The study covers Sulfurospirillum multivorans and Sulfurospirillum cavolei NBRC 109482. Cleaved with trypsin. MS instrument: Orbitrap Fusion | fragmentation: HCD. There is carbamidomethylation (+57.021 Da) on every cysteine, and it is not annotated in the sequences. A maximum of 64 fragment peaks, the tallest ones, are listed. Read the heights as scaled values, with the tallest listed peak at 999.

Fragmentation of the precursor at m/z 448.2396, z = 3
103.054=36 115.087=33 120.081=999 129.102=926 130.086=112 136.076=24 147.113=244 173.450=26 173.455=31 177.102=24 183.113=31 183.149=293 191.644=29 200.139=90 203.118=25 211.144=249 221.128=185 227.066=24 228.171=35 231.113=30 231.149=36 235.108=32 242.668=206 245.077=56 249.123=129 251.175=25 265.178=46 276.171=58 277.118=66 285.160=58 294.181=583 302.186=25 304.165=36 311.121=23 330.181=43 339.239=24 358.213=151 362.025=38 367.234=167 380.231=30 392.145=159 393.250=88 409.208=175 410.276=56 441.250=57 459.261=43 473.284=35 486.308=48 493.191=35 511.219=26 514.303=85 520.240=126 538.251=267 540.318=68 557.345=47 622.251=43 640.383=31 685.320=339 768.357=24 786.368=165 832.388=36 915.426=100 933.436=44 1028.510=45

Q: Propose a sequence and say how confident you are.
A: AKPLFTFEDFK - 0.99

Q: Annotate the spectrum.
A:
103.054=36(?) 115.087=33(?) 120.081=999(Imm-F) 129.102=926(y_1-H2O) 130.086=112(y_1-NH3) 136.076=24(?) 147.113=244(y_1) 173.450=26(?) 173.455=31(?) 177.102=24(?) 183.113=31(b_2-NH3) 183.149=293(internal-PL-CO) 191.644=29(?) 200.139=90(b_2) 203.118=25(?) 211.144=249(internal-PL) 221.128=185(internal-FT-CO) 227.066=24(internal-ED-H2O) 228.171=35(?) 231.113=30(internal-FT-H2O) 231.149=36(?) 235.108=32(?) 242.668=206(?) 245.077=56(internal-ED) 249.123=129(internal-FT) 251.175=25(?) 265.178=46(?) 276.171=58(y_2-H2O) 277.118=66(internal-FE) 285.160=58(?) 294.181=583(y_2) 302.186=25(?) 304.165=36(?) 311.121=23(?) 330.181=43(?) 339.239=24(internal-KPL) 358.213=151(internal-PLF) 362.025=38(?) 367.234=167(?) 380.231=30(?) 392.145=159(internal-FED) 393.250=88(b_4-NH3) 409.208=175(y_3) 410.276=56(b_4) 441.250=57(?) 459.261=43(internal-PLFT) 473.284=35(?) 486.308=48(internal-KPLF) 493.191=35(internal-TFED) 511.219=26(?) 514.303=85(?) 520.240=126(y_4-H2O) 538.251=267(y_4) 540.318=68(b_5-NH3) 557.345=47(b_5) 622.251=43(?) 640.383=31(b_6-H2O) 685.320=339(y_5) 768.357=24(y_6-H2O) 786.368=165(y_6) 832.388=36(?) 915.426=100(y_7-H2O) 933.436=44(y_7) 1028.510=45(y_8-H2O)

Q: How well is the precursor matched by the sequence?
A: theoretical_mz=448.2396; error=+0.1 ppm.